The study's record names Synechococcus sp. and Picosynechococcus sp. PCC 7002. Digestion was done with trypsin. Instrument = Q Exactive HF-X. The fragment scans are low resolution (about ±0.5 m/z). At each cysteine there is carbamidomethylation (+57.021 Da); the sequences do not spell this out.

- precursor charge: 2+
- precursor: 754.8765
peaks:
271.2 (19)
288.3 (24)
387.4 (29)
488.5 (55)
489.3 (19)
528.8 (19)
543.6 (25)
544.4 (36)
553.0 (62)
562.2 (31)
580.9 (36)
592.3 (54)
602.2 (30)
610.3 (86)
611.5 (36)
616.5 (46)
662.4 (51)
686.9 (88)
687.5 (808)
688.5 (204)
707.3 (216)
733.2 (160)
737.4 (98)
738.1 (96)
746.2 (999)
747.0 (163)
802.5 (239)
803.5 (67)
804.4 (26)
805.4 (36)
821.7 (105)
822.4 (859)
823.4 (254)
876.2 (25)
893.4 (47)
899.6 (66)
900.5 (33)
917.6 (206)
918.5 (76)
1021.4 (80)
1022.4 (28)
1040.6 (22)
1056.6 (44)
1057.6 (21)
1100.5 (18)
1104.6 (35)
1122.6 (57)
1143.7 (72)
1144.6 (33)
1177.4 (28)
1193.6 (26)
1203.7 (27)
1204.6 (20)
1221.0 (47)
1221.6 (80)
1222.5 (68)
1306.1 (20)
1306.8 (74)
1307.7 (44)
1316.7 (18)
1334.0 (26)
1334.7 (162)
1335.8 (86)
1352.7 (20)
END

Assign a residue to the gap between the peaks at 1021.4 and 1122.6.
The observed gap, 101.2, agrees with the residue mass of threonine (T), 101.0.

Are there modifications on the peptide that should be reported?
No, there is none to report.

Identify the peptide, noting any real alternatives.
1. ANYSRDDAQTVIR, 99%

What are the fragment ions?
288.3 -> y2; 387.4 -> y3; 616.5 -> y5; 687.5 -> y6; 802.5 -> y7; 917.6 -> y8; 580.9 -> y10++; 662.4 -> y11++; 592.3 -> b5; 707.3 -> b6; 822.4 -> b7; 893.4 -> b8; 1021.4 -> b9; 1122.6 -> b10; 1221.6 -> b11; 1334.7 -> b12; 271.2 -> y2-NH3; 899.6 -> y8-H2O; 1056.6 -> y9-NH3; 1143.7 -> y10-NH3; 805.4 -> b7-NH3; 1104.6 -> b10-H2O; 1203.7 -> b11-H2O; 1316.7 -> b12-H2O; 1193.6 -> a11; 746.2 -> parent-H2O++; 688.5 -> y6 iso1; 803.5 -> y7 iso1; 823.4 -> b7 iso1; 918.5 -> y8 iso1; 1022.4 -> b9 iso1; 1057.6 -> y9-NH3 iso1; 1144.6 -> y10-NH3 iso1; 1222.5 -> b11 iso1; 1335.8 -> b12 iso1

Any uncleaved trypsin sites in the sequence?
Number missed: 1, directly after R5.

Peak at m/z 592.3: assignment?
Ion: b5. m/z: 592.3. Corresponds to the first 5 residues (ANYSR), charge 1+.